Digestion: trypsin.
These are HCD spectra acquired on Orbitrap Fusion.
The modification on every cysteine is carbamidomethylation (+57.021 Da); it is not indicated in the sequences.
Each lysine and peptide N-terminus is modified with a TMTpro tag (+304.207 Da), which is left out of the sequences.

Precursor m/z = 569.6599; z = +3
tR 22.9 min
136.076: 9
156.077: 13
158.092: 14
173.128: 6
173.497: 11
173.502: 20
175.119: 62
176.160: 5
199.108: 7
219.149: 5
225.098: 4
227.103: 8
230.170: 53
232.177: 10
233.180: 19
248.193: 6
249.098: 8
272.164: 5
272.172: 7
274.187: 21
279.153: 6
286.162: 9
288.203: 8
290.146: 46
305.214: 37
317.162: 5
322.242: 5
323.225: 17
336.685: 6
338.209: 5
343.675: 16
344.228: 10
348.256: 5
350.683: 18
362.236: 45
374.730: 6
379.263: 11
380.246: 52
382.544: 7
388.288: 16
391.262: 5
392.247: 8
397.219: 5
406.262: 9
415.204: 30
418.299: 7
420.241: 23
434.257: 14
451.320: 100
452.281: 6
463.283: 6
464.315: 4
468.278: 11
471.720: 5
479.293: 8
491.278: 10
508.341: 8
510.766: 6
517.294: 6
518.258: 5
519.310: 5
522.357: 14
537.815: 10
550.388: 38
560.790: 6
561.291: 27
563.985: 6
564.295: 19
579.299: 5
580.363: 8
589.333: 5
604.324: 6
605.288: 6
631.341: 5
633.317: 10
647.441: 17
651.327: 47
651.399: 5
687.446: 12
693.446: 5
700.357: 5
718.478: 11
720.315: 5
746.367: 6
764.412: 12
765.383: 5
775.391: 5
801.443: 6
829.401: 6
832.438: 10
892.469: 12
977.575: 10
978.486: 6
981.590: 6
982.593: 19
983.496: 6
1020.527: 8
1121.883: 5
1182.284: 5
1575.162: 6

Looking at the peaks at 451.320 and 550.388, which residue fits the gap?
The spacing of 99.068 matches valine (V), whose residue mass is 99.068.

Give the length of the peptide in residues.
Residue count: 10.

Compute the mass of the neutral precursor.
By the relation M = (m/z − 1.00728) × 3, M is 1705.958 Da.

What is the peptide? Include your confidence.
SGDSIQQHVK
Confidence in the match: very high

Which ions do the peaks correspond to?
305.214 → whole tag
344.228 → y3²⁺
392.247 → b1
420.241 → y8³⁺
451.320 → y1
550.388 → y2
563.985 → precursor-NH3³⁺
564.295 → b3
579.299 → b8²⁺
633.317 → b4-H2O
651.327 → b4
687.446 → y3
764.412 → b5
892.469 → b6
1020.527 → b7